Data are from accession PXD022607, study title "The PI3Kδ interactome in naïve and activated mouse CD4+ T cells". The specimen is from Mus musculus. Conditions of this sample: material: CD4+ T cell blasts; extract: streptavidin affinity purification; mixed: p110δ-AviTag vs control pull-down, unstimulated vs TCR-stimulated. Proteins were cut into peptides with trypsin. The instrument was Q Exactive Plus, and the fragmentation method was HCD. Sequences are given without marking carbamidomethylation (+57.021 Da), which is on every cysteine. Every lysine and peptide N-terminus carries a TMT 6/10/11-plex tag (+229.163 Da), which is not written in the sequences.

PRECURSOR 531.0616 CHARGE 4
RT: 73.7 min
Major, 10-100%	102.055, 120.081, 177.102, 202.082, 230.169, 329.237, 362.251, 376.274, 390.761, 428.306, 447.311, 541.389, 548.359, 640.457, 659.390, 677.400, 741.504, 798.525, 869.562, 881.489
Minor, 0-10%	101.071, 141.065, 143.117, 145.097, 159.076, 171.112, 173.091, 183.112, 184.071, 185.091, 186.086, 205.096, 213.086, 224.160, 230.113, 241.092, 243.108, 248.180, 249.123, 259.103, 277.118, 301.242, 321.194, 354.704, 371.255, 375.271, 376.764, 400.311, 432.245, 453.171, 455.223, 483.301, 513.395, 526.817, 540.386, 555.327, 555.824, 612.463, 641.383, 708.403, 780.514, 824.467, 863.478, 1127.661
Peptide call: VVLVTGANSGIGFETAK (high)
Modifications: only the fixed ones
Formula: C90[13C]8H163N21[15N]2O28
Calculated monoisotopic mass: 2120.2247 Da
Cleavages seen: 14 of 16
From protein: WW domain-containing oxidoreductase (Wwox, Q91WL8)
Neutral mass: 2120.217 Da
Peak annotations: y1 at 376.274, y2 at 447.311, y2++ at 224.160, y3 at 548.359, y4 at 677.400, y5 at 824.467, y6 at 881.489, b1 at 329.237, b2 at 428.306, b3 at 541.389, b4 at 640.457, b5 at 741.504, b6 at 798.525, b7 at 869.562, b10 at 1127.661, y4-H2O at 659.390, y6-H2O at 863.478, y6-H2O++ at 432.245, b6-H2O at 780.514, a1 at 301.242, a2 at 400.311, a3 at 513.395, a4 at 612.463, internal TG-H2O at 141.065, internal GI-CO at 143.117, internal TA-CO at 145.097, internal TG at 159.076, internal GI at 171.112, internal TA at 173.091, internal GF-CO at 177.102, internal NS-H2O at 184.071, internal AN at 186.086, internal NS at 202.082, internal GF at 205.096, internal TGA at 230.113, internal NSG-H2O at 241.092, internal GAN at 243.108, internal FE-CO at 249.123, internal NSG at 259.103, internal FE at 277.118, immonium E at 102.055, immonium F at 120.081, tag ion at 230.169